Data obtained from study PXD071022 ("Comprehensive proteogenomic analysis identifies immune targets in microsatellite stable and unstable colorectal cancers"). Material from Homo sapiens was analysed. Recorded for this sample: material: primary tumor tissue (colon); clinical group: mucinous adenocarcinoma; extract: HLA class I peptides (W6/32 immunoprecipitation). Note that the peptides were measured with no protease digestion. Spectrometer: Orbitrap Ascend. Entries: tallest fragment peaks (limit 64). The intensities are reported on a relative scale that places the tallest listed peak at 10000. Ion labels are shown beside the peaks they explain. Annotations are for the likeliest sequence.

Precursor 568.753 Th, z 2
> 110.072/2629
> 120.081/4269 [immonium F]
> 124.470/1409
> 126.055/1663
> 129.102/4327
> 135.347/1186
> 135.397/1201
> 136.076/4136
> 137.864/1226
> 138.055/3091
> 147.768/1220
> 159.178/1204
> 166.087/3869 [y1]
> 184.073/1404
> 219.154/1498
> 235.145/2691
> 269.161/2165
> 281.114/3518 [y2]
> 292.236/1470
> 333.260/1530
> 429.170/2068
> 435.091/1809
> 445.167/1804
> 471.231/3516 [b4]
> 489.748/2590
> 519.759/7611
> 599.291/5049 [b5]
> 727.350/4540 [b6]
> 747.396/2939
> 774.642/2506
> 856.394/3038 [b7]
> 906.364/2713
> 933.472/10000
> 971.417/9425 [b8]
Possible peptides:
#1 RQDAQQEDF, probability 99%
Modified residues: none | Matched intensity: 35% | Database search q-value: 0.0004 | From protein: Interferon regulatory factor 3 (IRF3, Q14653) | Neutral mass: 1135.491 Da